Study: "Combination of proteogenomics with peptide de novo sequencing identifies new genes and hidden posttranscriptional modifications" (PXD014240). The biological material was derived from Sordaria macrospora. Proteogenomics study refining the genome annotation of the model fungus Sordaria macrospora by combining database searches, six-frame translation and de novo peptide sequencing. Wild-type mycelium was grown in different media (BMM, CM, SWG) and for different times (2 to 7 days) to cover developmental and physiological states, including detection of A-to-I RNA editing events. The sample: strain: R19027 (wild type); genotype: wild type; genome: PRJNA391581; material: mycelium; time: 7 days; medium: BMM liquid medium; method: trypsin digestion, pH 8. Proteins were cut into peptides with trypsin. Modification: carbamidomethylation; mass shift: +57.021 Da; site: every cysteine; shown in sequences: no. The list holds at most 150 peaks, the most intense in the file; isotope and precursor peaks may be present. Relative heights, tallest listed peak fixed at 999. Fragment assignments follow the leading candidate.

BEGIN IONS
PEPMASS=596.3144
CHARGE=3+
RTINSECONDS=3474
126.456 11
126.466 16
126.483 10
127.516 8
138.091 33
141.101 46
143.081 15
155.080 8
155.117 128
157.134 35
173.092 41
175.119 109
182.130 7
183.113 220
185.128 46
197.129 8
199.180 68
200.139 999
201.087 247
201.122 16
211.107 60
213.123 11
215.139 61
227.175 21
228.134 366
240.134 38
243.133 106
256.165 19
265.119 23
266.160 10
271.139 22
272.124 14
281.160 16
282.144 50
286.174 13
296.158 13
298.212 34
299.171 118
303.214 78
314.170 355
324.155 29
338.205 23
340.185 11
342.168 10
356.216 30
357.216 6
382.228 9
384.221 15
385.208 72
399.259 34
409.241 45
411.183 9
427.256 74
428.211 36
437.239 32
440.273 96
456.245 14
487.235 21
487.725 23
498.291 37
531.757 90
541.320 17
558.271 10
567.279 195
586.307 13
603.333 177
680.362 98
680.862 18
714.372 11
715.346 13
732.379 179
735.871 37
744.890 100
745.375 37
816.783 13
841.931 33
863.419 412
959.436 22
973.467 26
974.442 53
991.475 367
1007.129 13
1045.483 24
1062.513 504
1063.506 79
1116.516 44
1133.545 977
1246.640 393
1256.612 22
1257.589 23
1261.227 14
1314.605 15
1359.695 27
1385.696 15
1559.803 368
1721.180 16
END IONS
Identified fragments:
175.119 y1
303.214 y2
440.273 y3
603.333 y4
732.379 y5
863.419 y6
991.475 y7
1062.513 y8
531.757 y8++
1133.545 y9
567.279 y9++
1246.640 y10
680.362 y11++
744.890 y12++
1559.803 y13
228.134 b2
299.171 b3
428.211 b4
586.307 y4-NH3
714.372 y5-H2O
715.346 y5-NH3
973.467 y7-H2O
974.442 y7-NH3
487.235 y7-H2O++
487.725 y7-NH3++
1045.483 y8-NH3
1116.516 y9-NH3
558.271 y9-H2O++
735.871 y12-H2O++
211.107 b2-NH3
281.160 b3-H2O
282.144 b3-NH3
411.183 b4-NH3
200.139 a2
143.081 internal-AA
157.134 internal-LA-CO
173.092 internal-AE-CO
185.128 internal-LA
199.180 internal-LI-CO
201.087 internal-AE
215.139 internal-EL-CO
227.175 internal-LI
243.133 internal-EL
256.165 internal-IAA
266.160 internal-HK
271.139 internal-AAQ
296.158 internal-LAE-H2O
298.212 internal-LIA
314.170 internal-LAE
338.205 internal-ELI-H2O
356.216 internal-ELI
384.221 internal-IAAQ
427.256 internal-LAEL
357.216 internal-ELI 13C
680.862 y11++ 13C
Best match: NLAELIAAQMEYHKR
Probability correct: 0.99
Lower-ranked matches: none
Chemical formula: C78H127N23O23S | Calculated monoisotopic mass: 1785.9196 Da | Mass error: +1.0 ppm | Organism: Sordaria macrospora | Neutral mass: 1785.921 Da